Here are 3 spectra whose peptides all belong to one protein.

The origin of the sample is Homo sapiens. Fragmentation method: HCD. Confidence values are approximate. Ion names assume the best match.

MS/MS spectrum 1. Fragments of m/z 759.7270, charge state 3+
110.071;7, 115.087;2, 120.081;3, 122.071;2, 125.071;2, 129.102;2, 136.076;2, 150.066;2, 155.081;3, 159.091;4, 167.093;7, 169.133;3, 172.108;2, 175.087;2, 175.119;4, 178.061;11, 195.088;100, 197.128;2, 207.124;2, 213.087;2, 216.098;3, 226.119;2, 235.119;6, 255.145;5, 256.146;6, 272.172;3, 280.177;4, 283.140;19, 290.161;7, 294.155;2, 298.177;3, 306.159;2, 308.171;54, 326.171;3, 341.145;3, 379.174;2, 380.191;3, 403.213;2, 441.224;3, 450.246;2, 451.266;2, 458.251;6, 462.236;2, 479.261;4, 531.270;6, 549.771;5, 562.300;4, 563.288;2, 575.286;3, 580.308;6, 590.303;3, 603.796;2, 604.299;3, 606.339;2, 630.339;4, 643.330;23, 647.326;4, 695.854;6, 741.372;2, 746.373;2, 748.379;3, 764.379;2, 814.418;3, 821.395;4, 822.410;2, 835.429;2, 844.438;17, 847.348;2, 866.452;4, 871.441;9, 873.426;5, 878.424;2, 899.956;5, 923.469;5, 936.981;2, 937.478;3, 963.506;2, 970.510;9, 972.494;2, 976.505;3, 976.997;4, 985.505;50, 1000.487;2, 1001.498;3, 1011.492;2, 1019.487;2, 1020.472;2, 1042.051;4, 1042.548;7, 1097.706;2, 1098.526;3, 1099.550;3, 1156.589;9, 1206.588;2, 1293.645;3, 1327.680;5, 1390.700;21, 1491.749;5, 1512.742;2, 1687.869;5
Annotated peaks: 175.119 y1 +R; 458.251 y3 +PW; 643.330 y5 +GQ; 871.441 y7 +LD; 970.510 y8 +V; 1156.589 y9 +W; 1293.645 y10 +H; 647.326 y10++; 1390.700 y11 +P; 695.854 y11++; 1491.749 y12 +T; 746.373 y12++; 1687.869 y14 +PV; 844.438 y14++; 936.981 y16++ +GQ; 985.505 y17++ +P; 1042.051 y18++ +I; 195.088 b2 +GH; 308.171 b3 +I; 590.303 b6 +PGQ; 441.224 y3-NH3; 835.429 y14-H2O++; 899.956 y15-NH3++; 976.505 y17-H2O++; 976.997 y17-NH3++; 290.161 b3-H2O; 167.093 a2; 280.177 a3; 155.081 internal PG; 169.133 internal PV-CO; 197.128 internal PV; 207.124 internal PH-CO; 226.119 internal QP; 235.119 internal PH; 283.140 internal PGQ; 298.177 internal PVT; 380.191 internal PGQP; 479.261 internal PGQPV; 580.308 internal PGQPVT; 748.379 internal PHWVLD; 110.071 imm. H; 159.091 imm. W; 937.478 y16++ isotope; 1042.548 y18++ isotope
Candidate peptides:
  GHIPGQPVTPHWVLDGQPWR, 0.98

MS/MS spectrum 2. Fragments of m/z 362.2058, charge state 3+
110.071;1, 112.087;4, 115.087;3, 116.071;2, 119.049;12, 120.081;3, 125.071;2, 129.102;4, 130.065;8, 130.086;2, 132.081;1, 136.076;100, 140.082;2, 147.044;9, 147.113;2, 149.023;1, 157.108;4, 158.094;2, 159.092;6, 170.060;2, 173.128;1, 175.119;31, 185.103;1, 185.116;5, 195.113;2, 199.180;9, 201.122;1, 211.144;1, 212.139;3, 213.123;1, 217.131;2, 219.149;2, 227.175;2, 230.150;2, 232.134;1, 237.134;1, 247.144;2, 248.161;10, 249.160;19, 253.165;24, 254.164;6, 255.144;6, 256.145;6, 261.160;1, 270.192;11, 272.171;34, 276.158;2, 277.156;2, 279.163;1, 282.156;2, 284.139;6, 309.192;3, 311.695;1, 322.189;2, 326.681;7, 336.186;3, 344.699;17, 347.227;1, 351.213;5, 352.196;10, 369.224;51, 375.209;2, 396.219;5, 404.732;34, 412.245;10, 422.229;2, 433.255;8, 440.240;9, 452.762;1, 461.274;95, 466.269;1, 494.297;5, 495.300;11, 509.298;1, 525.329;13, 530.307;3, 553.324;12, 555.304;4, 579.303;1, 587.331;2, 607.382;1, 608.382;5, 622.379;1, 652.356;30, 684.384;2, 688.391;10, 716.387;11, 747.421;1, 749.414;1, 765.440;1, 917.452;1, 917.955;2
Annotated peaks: 175.119 y1 +R; 272.171 y2 +P; 369.224 y3 +P; 185.116 y3++; 555.304 y4 +W; 652.356 y5 +P; 326.681 y5++; 404.732 y6++ +R; 461.274 y7++ +L; 277.156 b2 +YL; 433.255 b3 +R; 217.131 b3++; 530.307 b4 +P; 716.387 b5 +W; 157.108 y1-H2O; 158.094 y1-NH3; 255.144 y2-NH3; 351.213 y3-H2O; 352.196 y3-NH3; 396.219 y6-NH3++; 452.762 y7-NH3++; 249.160 a2; 688.391 a5; 195.113 internal PP; 256.145 internal PW-CO; 270.192 internal LR; 284.139 internal PW; 440.240 internal RPW; 553.324 internal LRPW; 112.087 imm. R-NH3; 136.076 imm. Y; 159.092 imm. W
Candidate peptides:
  YLRPWPPR, 0.99

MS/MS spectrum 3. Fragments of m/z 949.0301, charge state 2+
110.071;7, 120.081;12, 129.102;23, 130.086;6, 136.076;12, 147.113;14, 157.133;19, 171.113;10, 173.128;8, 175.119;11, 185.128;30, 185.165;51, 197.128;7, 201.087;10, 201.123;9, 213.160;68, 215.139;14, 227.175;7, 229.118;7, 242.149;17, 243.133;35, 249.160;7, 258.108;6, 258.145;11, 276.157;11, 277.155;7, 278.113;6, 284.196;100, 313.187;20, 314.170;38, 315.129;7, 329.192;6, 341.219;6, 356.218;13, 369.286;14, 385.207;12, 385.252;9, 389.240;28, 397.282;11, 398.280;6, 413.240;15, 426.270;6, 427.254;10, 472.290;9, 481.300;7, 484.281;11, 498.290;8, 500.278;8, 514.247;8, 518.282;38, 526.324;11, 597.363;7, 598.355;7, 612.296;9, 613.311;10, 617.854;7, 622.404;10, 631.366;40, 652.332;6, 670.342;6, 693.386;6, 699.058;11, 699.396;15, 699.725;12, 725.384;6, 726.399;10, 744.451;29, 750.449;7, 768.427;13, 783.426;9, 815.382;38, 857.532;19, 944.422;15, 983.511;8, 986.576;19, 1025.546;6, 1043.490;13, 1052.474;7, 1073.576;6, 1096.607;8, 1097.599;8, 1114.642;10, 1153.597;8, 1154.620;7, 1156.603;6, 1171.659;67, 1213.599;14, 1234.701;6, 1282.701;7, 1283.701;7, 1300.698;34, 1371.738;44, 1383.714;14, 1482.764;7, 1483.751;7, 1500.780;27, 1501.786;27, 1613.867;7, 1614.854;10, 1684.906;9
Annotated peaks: 147.113 y1 +K; 276.157 y2 +E; 389.240 y3 +L; 518.282 y4 +E; 631.366 y5 +L; 744.451 y6 +L; 857.532 y7 +L; 986.576 y8 +E; 1114.642 y9 +Q; 1171.659 y10 +G; 1300.698 y11 +E; 1371.738 y12 +A; 1500.780 y13 +E; 1613.867 y14 +L; 1684.906 y15 +A; 213.160 b2 +LV; 284.196 b3 +A; 397.282 b4 +L; 526.324 b5 +E; 597.363 b6 +A; 726.399 b7 +E; 783.426 b8 +G; 129.102 y1-H2O; 130.086 y1-NH3; 258.145 y2-H2O; 500.278 y4-H2O; 1097.599 y9-NH3; 1154.620 y10-NH3; 1282.701 y11-H2O; 1482.764 y13-H2O; 1483.751 y13-NH3; 185.165 a2; 369.286 a4; 157.133 internal AL-CO; 171.113 internal VA; 185.128 internal AL; 201.087 internal EA; 215.139 internal LE-CO; 227.175 internal LL; 243.133 internal LE; 258.108 internal QE; 314.170 internal ALE; 315.129 internal EGQ; 356.218 internal ELL; 385.207 internal ALEA; 413.240 internal VALE; 484.281 internal QELL; 1283.701 y11-H2O isotope; 1501.786 y13 isotope
Candidate peptides:
  LVALEAEGQELLLELEK, 0.99

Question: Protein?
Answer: Disintegrin and metalloproteinase domain-containing protein 33 (ADAM33, Q9BZ11).

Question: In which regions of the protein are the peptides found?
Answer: GHIPGQPVTPHWVLDGQPWR (33-52), LVALEAEGQELLLELEK (67-83), YLRPWPPR (149-156).

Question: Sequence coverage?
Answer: Sequence coverage: 45/813 residues, 6%.